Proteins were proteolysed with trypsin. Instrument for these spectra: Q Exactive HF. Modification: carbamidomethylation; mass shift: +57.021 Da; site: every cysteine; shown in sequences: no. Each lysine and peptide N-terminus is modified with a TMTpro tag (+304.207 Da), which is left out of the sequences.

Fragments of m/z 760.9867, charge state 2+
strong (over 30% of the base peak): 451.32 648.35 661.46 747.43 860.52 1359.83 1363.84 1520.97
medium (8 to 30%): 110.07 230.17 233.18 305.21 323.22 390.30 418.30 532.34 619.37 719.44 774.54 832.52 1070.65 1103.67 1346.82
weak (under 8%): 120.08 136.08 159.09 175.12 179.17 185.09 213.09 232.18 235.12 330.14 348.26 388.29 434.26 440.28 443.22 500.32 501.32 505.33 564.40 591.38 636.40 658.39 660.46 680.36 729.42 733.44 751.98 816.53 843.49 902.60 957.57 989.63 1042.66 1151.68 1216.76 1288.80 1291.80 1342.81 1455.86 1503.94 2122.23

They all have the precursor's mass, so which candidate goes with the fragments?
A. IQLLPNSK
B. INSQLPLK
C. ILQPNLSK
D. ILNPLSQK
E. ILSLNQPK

Choice B (INSQLPLK). Totals of matched b and y ions: 4 for A, 14 for B, 4 for C, 4 for D and 4 for E.

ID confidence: confident
Explained peaks: 451.32: y1+; 564.40: y2+; 661.46: y3+; 774.54: y4+; 902.60: y5+; 989.63: y6+; 1103.67: y7+; 418.30: b1+; 532.34: b2+; 619.37: b3+; 747.43: b4+; 860.52: b5+; 957.57: b6+; 1070.65: b7+; 729.42: b4-H2O+; 843.49: b5-NH3+; 390.30: a1+; 591.38: a3+; 719.44: a4+; 832.52: a5+; 1042.66: a7+; 751.98: prec-H2O++; 1520.97: prec+; 330.14: int. NSQ; 443.22: int. NSQL; 305.21: intact tag